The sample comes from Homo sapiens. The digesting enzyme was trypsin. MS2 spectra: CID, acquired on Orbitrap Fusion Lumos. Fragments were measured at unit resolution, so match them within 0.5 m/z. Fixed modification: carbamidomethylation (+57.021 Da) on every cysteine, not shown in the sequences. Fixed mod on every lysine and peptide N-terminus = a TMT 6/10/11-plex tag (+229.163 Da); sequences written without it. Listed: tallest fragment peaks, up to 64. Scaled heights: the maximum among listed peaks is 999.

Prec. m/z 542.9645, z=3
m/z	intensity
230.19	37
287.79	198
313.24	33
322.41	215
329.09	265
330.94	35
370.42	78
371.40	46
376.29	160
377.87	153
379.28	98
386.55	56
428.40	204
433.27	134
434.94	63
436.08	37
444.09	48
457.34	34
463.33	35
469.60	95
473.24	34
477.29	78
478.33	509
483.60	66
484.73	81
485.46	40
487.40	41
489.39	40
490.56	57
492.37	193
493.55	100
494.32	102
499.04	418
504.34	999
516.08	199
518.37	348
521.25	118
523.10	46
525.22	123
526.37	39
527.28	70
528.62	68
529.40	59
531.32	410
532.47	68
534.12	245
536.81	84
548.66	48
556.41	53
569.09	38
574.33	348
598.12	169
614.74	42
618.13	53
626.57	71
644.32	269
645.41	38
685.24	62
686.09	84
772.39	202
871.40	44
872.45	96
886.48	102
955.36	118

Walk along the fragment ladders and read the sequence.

Precursor m/z = 542.9645, charge = 3+, neutral mass = 1625.872 Da.

y series, read from the C-terminus, starting from water plus a proton (19.018):
y1 376.29: +357.27 = K(+229.16)
y2 477.29: +101.00 = T
y3 574.33: +97.04 = P
From the last y ion to the whole peptide (MH+): 1052.55 = a gap of unknown composition

The b series goes from the N-terminus, and its starting value is a proton (1.007):
b 531.32: +530.31 = a gap that could be D + W, after taking off the terminal +229.16
b 644.32: +113.00 = L/I
b 772.39: +128.07 = Q
b 886.48: +114.09 = N

Given the precursor mass, the b ion at 886.48 and the y ion at 574.33 break bonds that are 167.08 apart: a gap of unknown composition

Putting the steps together: (530.31 Da)LQN(167.08 Da)PTK. This is not a full sequence. Mass does not tell L from I, so L stands for either.

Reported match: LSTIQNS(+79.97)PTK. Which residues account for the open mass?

(+229.16)-LST weighs 530.327, for the gap of 530.31.
S(+79.97) weighs 166.998, for the gap of 167.08.
The peptide's calculated mass is 1625.880 Da.

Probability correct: 99%
What each peak is: 287.79 = y3^2, 376.29 = y1, 377.87 = b5-H2O^2, 379.28 = y5-H3PO4^2, 428.40 = y5^2, 477.29 = y2, 478.33 = b7-H3PO4^2, 492.37 = y6^2, 518.37 = b7-H2O^2, 531.32 = b3, 532.47 = b3 isotope, 548.66 = y7^2, 556.41 = y3-H2O, 574.33 = y3, 644.32 = b4, 645.41 = b4 isotope, 772.39 = b5, 886.48 = b6